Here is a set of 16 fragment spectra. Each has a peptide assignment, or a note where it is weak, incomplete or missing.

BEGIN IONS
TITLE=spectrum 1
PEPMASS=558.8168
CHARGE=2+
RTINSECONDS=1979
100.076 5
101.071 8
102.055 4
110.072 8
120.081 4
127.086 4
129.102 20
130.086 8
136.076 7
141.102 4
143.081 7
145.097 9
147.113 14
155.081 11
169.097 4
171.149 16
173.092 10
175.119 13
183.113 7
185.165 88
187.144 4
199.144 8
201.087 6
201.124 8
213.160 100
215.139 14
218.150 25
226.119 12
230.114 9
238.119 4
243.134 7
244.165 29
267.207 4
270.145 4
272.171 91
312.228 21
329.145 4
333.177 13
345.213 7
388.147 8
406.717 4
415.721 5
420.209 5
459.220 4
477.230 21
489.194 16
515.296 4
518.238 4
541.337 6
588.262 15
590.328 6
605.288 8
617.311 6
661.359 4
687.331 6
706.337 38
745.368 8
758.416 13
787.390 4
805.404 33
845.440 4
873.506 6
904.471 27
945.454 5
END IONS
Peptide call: no confident match

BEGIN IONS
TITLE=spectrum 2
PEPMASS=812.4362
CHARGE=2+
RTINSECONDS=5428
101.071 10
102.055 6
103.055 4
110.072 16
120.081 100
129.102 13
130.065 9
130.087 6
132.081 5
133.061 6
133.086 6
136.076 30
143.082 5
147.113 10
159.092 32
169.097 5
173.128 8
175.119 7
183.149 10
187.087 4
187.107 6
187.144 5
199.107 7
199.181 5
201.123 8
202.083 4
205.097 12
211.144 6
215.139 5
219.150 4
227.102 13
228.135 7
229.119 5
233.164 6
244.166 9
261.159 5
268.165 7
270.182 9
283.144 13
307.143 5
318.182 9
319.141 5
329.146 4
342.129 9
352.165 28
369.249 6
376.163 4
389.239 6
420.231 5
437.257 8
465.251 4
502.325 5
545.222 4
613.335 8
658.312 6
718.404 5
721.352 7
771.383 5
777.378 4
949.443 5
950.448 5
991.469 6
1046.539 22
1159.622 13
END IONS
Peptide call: FGFLLNN[+0.9840]VSEIIEK
P(correct): 50%
Alternatives: FGFLLN[+0.9840]NVSEIIEK, 50%
Fragment matches (best match): 102.055 = imm E, 120.081 = imm F, 129.102 = y1-H2O, 130.087 = y1-NH3, 147.113 = y1, 187.087 = b2-H2O, 205.097 = b2, 318.182 = internal-GFL, 329.146 = internal-NN[+0.9840]V, 352.165 = b3, 389.239 = y3, 437.257 = a4, 465.251 = b4, 502.325 = y4, 718.404 = y6, 1046.539 = y9, 1159.622 = y10

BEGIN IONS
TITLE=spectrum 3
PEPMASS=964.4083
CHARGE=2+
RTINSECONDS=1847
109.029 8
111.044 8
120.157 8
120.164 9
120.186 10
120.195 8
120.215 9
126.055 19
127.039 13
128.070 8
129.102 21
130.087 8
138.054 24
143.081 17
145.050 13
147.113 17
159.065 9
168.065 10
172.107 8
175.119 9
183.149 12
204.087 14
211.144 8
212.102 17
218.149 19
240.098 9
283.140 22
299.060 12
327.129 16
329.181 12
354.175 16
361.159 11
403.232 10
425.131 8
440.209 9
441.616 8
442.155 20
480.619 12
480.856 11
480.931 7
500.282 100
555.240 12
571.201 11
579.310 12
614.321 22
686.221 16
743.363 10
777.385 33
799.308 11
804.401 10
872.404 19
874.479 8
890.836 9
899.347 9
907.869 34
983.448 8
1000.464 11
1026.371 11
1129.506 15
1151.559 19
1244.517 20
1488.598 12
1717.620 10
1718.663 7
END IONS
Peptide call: LPNDDEDEQEENPGQAK
P(correct): 99%
Fragment matches: 129.102 = y1-H2O, 130.087 = y1-NH3, 147.113 = y1, 183.149 = a2, 211.144 = b2, 212.102 = internal-PN, 218.149 = y2, 283.140 = internal-PGQ, 327.129 = internal-PND, 329.181 = y3-NH3, 354.175 = internal-PGQA, 403.232 = y4, 440.209 = b4, 442.155 = internal-PNDD, 500.282 = y5, 555.240 = b5, 614.321 = y6, 686.221 = internal-PNDDED, 743.363 = y7, 799.308 = b7, 872.404 = y8, 899.347 = y16-NH3++, 907.869 = y16++, 983.448 = y9-NH3, 1000.464 = y9, 1129.506 = y10, 1244.517 = y11, 1488.598 = y13

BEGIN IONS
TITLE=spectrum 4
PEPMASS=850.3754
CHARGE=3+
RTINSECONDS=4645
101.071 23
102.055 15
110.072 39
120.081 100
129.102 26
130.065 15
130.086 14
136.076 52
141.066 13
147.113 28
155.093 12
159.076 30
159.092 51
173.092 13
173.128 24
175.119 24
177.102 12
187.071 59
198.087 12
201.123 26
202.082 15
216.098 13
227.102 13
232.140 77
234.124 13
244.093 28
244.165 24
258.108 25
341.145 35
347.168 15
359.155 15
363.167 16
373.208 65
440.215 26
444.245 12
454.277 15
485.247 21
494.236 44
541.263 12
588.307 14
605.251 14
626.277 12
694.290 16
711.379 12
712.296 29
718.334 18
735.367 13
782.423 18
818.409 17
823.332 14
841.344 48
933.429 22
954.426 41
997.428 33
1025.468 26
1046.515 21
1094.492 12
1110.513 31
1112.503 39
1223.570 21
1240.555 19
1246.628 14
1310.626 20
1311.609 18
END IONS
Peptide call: GEATVTYDDTNAAQSAIEW[+31.9898]FDGR
P(correct): 90%
Fragment matches: 101.071 = imm Q, 102.055 = imm E, 120.081 = imm F, 136.076 = imm Y, 159.076 = a2, 159.092 = imm W, 173.092 = internal-AT, 173.128 = internal-TV-CO, 175.119 = y1, 187.071 = b2, 198.087 = internal-TN-H2O, 201.123 = internal-TV, 216.098 = internal-TN, 232.140 = y2, 258.108 = b3, 341.145 = b4-H2O, 347.168 = y3, 359.155 = b4, 373.208 = internal-ATVT, 440.215 = b5-H2O, 494.236 = y4, 541.263 = b6-H2O, 694.290 = y5-H2O, 823.332 = y6-H2O, 841.344 = y6, 954.426 = y7, 1025.468 = y8, 1094.492 = y9-H2O, 1112.503 = y9, 1240.555 = y10, 1311.609 = y11

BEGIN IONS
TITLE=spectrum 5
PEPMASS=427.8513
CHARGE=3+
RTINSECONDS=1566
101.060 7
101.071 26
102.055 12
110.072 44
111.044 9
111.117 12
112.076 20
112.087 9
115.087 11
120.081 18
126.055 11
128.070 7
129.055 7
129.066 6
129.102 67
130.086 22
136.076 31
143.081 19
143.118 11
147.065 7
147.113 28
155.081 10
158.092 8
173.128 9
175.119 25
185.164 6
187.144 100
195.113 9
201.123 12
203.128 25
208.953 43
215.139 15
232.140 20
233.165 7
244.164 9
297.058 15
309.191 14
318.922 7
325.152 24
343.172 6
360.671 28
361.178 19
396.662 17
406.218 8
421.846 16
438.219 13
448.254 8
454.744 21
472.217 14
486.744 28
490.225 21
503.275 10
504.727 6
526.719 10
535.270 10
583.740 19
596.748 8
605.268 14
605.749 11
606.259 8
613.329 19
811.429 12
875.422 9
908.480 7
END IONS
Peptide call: AGTAPAAVDEEGR plus a calcium ion in place of two protons (+37.947 Da), site not determined
P(correct): 75%
Fragment matches: 101.071 = a2, 102.055 = imm E, 112.087 = imm R-NH3, 129.066 = b2, 158.092 = y1-NH3, 175.119 = y1, 232.140 = y2, 343.172 = y3-H2O, 421.846 = prec-H2O+++, 472.217 = y4-H2O, 490.225 = y4, 526.719 = y10++, 596.748 = y12-H2O++, 605.749 = y12++

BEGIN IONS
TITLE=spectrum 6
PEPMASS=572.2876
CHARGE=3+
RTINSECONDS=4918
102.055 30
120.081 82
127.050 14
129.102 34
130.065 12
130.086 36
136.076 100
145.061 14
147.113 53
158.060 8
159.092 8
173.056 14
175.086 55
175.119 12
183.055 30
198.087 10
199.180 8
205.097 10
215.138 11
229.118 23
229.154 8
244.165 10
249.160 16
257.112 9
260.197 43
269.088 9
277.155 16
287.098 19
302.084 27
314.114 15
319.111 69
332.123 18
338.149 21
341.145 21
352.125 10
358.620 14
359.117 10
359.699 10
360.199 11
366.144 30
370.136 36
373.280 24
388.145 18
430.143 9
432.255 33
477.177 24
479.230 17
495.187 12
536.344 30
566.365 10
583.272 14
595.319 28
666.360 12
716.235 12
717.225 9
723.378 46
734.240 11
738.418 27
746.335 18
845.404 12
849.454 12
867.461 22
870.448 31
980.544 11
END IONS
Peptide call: KN[-17.0265]DLEYVFGAYGSLR
P(correct): 70%
Fragment matches: 102.055 = imm E, 120.081 = imm F, 136.076 = imm Y, 175.119 = y1, 341.145 = b3, 432.255 = y4, 583.272 = b5, 595.319 = y5, 666.360 = y6, 723.378 = y7, 746.335 = b6, 845.404 = b7, 870.448 = y8

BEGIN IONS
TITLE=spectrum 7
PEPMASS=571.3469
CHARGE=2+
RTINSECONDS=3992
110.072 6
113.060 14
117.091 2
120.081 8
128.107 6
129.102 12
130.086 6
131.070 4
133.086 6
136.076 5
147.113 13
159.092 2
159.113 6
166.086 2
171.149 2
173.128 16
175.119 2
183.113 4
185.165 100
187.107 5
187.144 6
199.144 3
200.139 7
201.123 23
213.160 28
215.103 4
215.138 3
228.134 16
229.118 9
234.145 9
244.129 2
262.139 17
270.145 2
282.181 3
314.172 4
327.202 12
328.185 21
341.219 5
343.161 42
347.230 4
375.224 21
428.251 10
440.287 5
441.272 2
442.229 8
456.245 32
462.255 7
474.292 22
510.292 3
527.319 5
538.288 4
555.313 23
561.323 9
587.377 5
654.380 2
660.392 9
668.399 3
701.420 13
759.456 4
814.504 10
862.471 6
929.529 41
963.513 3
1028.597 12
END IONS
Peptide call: IVDINIVIDK
P(correct): 99%
Fragment matches: 129.102 = y1-H2O, 130.086 = y1-NH3, 147.113 = y1, 185.165 = a2, 187.107 = internal-VD-CO, 200.139 = internal-IN-CO, 201.123 = internal-DI-CO, 213.160 = b2, 215.103 = internal-VD, 228.134 = internal-IN, 229.118 = internal-DI, 244.129 = y2-H2O, 262.139 = y2, 327.202 = internal-NIV, 328.185 = b3, 341.219 = internal-INI, 343.161 = internal-DIN, 375.224 = y3, 440.287 = internal-INIV, 441.272 = b4, 442.229 = internal-VDIN, 456.245 = internal-DINI, 474.292 = y4, 527.319 = a5, 538.288 = b5-NH3, 555.313 = b5, 587.377 = y5, 668.399 = b6, 701.420 = y6, 814.504 = y7, 929.529 = y8, 1028.597 = y9

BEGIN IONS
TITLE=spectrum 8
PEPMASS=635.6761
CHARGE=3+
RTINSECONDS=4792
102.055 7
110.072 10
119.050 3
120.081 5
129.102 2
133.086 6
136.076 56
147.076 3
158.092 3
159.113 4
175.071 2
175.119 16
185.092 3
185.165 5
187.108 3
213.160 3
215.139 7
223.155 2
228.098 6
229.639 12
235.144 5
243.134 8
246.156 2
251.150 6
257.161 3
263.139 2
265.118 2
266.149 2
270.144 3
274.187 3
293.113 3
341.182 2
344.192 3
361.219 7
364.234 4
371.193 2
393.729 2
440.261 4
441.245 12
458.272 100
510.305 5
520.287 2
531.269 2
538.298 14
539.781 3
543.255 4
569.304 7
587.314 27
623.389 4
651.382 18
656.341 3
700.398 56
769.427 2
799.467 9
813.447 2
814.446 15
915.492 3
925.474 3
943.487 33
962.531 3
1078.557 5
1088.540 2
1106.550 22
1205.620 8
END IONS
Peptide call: SSLLHLYEYVLEPSVR
P(correct): 99%
Fragment matches: 102.055 = imm E, 110.072 = imm H, 136.076 = imm Y, 147.076 = a2, 158.092 = y1-NH3, 159.113 = internal-SV-CO, 175.071 = b2, 175.119 = y1, 185.092 = internal-PS, 185.165 = internal-VL-CO, 187.108 = internal-SV, 213.160 = internal-VL, 215.139 = internal-LE-CO, 223.155 = internal-LH-CO, 229.639 = y4++, 235.144 = internal-YV-CO, 243.134 = internal-LE, 251.150 = internal-LH, 257.161 = y2-NH3, 263.139 = internal-YV, 265.118 = internal-YE-CO, 270.144 = b3-H2O, 274.187 = y2, 293.113 = internal-YE, 344.192 = y3-NH3, 361.219 = y3, 364.234 = internal-LLH, 440.261 = y4-H2O, 441.245 = y4-NH3, 458.272 = y4, 510.305 = a5, 520.287 = b5-H2O, 538.298 = b5, 543.255 = internal-HLYE, 569.304 = y5-H2O, 587.314 = y5, 623.389 = a6, 651.382 = b6, 700.398 = y6, 799.467 = y7, 814.446 = b7, 915.492 = a8, 925.474 = b8-H2O, 943.487 = b8, 962.531 = y8, 1078.557 = a9, 1088.540 = b9-H2O, 1106.550 = b9, 1205.620 = b10

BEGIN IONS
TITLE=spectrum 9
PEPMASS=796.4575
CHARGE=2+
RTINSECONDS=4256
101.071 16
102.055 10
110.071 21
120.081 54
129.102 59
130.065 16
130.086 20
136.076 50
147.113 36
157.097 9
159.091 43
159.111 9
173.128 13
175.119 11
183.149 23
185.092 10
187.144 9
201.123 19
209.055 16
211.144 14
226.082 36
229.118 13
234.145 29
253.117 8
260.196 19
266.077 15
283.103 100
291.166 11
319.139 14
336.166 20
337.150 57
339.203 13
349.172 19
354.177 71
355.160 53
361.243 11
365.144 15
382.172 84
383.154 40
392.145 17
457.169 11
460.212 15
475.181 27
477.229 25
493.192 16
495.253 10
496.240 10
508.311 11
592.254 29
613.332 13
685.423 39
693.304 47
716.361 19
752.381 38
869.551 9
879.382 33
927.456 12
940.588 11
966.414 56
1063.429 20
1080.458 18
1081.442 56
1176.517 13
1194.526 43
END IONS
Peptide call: PSPIQEAAIPIALSGK
P(correct): 65%
Fragment matches: 101.071 = imm Q, 102.055 = imm E, 129.102 = y1-H2O, 130.086 = y1-NH3, 147.113 = y1, 157.097 = a2, 185.092 = b2, 291.166 = y3, 685.423 = y7, 869.551 = y9, 940.588 = y10

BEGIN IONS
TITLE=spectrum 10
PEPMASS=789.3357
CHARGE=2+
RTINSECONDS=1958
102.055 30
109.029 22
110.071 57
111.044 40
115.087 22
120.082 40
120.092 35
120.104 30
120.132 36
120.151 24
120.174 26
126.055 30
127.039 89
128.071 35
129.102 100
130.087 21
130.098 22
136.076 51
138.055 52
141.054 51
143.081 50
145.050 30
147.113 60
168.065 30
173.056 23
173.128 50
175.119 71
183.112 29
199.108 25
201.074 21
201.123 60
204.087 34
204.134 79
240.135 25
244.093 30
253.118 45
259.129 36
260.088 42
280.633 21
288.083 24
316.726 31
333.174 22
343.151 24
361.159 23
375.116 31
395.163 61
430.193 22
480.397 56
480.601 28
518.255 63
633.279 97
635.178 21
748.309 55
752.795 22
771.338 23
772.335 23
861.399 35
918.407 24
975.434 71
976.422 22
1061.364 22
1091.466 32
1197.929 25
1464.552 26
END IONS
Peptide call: ISGDDDGGLDN[+0.9840]ANEGK
P(correct): 95%
Fragment matches: 102.055 = imm E, 129.102 = y1-H2O, 130.087 = y1-NH3, 147.113 = y1, 173.128 = a2, 183.112 = b2-H2O, 201.123 = b2, 204.134 = y2, 240.135 = b3-H2O, 260.088 = internal-SGD, 288.083 = internal-GDD, 333.174 = y3, 375.116 = internal-SGDD, 430.193 = y4-NH3, 518.255 = y5, 633.279 = y6, 748.309 = y7, 861.399 = y8, 918.407 = y9, 975.434 = y10, 1464.552 = y15

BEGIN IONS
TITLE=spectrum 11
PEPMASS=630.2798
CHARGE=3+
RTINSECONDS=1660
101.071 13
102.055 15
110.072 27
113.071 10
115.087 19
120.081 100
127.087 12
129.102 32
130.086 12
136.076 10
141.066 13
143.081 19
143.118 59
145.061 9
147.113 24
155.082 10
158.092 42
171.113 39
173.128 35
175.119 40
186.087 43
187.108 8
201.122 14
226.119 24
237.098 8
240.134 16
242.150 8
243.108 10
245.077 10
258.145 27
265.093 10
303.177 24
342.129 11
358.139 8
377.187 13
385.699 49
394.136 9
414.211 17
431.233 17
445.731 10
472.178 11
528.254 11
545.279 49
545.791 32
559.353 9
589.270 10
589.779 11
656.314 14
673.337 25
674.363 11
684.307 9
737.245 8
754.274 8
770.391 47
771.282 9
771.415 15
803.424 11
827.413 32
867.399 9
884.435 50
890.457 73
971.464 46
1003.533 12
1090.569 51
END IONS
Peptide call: NAGN[+0.9840]NQGGGFSGGPQNQQR
P(correct): 65%
Alternatives: NAGNN[+0.9840]QGGGFSGGPQNQQR, 35%
Fragment matches (best match): 101.071 = imm Q, 120.081 = imm F, 127.087 = internal-GP-CO, 145.061 = internal-SG, 155.082 = internal-GP, 158.092 = a2, 175.119 = y1, 186.087 = b2, 226.119 = internal-PQ, 243.108 = b3, 303.177 = y2, 358.139 = b4, 377.187 = y6-NH3++, 385.699 = y6++, 414.211 = y7++, 431.233 = y3, 472.178 = b5, 528.254 = y4-NH3, 545.279 = y4, 656.314 = y5-NH3, 673.337 = y5, 754.274 = b9-NH3, 770.391 = y6, 827.413 = y7, 867.399 = y8-NH3, 884.435 = y8, 971.464 = y9

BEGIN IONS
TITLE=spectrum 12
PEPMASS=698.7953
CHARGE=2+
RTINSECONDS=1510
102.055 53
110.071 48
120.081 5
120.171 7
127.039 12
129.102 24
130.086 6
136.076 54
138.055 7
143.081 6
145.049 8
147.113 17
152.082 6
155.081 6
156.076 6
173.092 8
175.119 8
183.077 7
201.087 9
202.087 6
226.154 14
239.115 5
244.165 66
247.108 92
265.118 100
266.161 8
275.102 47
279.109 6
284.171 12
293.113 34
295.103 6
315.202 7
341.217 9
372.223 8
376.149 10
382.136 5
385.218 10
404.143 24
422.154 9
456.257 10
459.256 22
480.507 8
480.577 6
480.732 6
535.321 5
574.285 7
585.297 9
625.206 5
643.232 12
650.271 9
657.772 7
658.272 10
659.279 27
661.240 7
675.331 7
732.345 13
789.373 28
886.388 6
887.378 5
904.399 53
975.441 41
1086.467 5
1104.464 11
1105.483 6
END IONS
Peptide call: EYEAN[+0.9840]GGTDSGAPK
P(correct): 99%
Fragment matches: 102.055 = a1, 129.102 = y1-H2O, 130.086 = y1-NH3, 136.076 = imm Y, 147.113 = y1, 173.092 = internal-EA-CO, 183.077 = internal-EA-H2O, 201.087 = internal-EA, 226.154 = y2-H2O, 244.165 = y2, 265.118 = a2, 275.102 = b2-H2O, 293.113 = b2, 315.202 = y3, 372.223 = y4, 404.143 = b3-H2O, 422.154 = b3, 459.256 = y5, 574.285 = y6, 675.331 = y7, 732.345 = y8, 789.373 = y9, 886.388 = y10-H2O, 887.378 = y10-NH3, 904.399 = y10, 975.441 = y11, 1086.467 = y12-H2O

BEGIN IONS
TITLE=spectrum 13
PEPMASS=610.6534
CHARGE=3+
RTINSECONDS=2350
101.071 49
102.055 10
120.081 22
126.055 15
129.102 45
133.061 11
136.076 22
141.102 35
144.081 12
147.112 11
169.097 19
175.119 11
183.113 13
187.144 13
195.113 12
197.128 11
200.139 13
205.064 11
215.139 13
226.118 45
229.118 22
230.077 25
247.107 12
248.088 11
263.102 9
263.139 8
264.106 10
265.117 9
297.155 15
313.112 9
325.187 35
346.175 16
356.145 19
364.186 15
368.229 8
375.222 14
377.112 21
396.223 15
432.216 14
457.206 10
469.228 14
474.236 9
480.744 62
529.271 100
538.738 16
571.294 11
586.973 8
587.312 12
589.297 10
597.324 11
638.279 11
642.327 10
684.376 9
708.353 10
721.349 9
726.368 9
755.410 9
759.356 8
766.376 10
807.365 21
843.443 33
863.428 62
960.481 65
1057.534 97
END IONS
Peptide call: APQVYTIPPPKEQM[+31.9898]AK
P(correct): 90%
Fragment matches: 101.071 = imm Q, 102.055 = imm E, 129.102 = y1-H2O, 136.076 = imm Y, 141.102 = a2, 147.112 = y1, 169.097 = b2, 187.144 = internal-TI-CO, 195.113 = internal-PP, 197.128 = internal-TI-H2O, 200.139 = y2-H2O, 215.139 = internal-TI, 226.118 = internal-PQ, 247.107 = internal-YT-H2O, 263.139 = internal-VY, 265.117 = internal-YT, 297.155 = b3, 325.187 = internal-PQV, 346.175 = internal-VYT-H2O, 364.186 = internal-VYT, 368.229 = a4, 396.223 = b4, 432.216 = y7++, 480.744 = y8++, 529.271 = y9++, 586.973 = y15+++, 587.312 = y15+++ iso1, 589.297 = internal-PQVYT, 638.279 = y5, 642.327 = b6-H2O, 755.410 = b7-H2O, 766.376 = y6, 863.428 = y7, 960.481 = y8, 1057.534 = y9

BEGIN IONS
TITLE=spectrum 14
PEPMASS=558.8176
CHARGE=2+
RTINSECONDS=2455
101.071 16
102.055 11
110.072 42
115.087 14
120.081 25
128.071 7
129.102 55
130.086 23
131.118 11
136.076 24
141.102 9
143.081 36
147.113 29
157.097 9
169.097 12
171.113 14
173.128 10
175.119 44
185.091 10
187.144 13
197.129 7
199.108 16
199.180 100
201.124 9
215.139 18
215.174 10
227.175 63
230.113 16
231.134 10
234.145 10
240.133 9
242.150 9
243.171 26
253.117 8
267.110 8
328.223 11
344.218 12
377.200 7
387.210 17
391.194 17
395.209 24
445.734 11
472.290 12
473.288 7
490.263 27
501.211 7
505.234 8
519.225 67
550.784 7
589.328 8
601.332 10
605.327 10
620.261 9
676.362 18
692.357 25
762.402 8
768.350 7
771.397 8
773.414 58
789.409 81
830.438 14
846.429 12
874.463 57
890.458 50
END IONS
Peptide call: LITP[+15.9949]SVVSER
P(correct): 70%
Fragment matches: 102.055 = imm E, 175.119 = y1, 199.180 = a2, 227.175 = b2, 328.223 = b3, 391.194 = y3, 395.209 = y7++, 445.734 = y8++, 490.263 = y4, 589.328 = y5, 676.362 = y6, 771.397 = y7-H2O, 789.409 = y7, 890.458 = y8

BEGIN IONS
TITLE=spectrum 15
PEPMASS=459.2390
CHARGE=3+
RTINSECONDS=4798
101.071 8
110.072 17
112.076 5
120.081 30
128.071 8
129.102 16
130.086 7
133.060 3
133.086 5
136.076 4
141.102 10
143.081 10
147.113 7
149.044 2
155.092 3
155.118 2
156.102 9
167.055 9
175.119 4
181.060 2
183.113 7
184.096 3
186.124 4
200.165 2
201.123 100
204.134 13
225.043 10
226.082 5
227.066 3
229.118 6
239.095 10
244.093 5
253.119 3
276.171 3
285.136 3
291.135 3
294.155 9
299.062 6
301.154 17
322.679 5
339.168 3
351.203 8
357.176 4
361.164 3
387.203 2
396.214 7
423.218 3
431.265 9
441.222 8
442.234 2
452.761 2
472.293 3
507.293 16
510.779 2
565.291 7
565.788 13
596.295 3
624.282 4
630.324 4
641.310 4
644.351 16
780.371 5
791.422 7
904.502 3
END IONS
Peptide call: DIQDLFHK[+27.9949]FGK
P(correct): 90%
Fragment matches: 101.071 = imm Q, 110.072 = imm H, 120.081 = imm F, 129.102 = y1-H2O, 130.086 = y1-NH3, 147.113 = y1, 186.124 = y2-H2O, 201.123 = a2, 204.134 = y2, 229.118 = b2, 244.093 = internal-QD, 285.136 = internal-FH, 294.155 = internal-HK[+27.9949], 322.679 = y5++, 339.168 = b3-H2O, 351.203 = y3, 357.176 = b3, 396.214 = y6++, 441.222 = internal-FHK[+27.9949], 507.293 = y4, 565.291 = y9-H2O++, 565.788 = y9-NH3++, 644.351 = y5, 791.422 = y6, 904.502 = y7

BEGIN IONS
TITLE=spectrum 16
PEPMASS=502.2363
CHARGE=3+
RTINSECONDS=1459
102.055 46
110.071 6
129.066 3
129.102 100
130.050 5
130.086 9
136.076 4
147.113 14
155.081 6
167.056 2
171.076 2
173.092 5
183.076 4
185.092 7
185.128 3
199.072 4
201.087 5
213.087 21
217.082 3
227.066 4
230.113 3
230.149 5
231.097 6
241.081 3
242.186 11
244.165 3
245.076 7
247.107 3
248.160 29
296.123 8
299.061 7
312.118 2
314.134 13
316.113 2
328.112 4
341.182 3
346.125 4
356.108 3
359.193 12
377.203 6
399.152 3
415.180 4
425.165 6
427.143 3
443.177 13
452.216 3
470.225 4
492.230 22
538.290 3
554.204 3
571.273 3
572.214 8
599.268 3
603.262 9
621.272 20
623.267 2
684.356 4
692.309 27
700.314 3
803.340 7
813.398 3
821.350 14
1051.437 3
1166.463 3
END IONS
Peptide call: LKPDTEEAEDETK
P(correct): 99%
Fragment matches: 102.055 = imm E, 129.102 = y1-H2O, 130.086 = y1-NH3, 147.113 = y1, 230.149 = y2-H2O, 242.186 = b2, 248.160 = y2, 296.123 = internal-PDT-H2O, 314.134 = internal-PDT, 316.113 = internal-AED, 328.112 = internal-DTE-H2O, 341.182 = internal-KPD, 346.125 = internal-DTE, 359.193 = y3-H2O, 377.203 = y3, 443.177 = internal-PDTE, 492.230 = y4, 538.290 = b5-NH3, 603.262 = y5-H2O, 621.272 = y5, 684.356 = b6, 692.309 = y6, 803.340 = y7-H2O, 813.398 = b7, 821.350 = y7, 1051.437 = y9, 1166.463 = y10

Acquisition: Sample origin: Drosophila melanogaster. For digestion, trypsin was used. The instrument was Q Exactive, and the fragmentation method was HCD.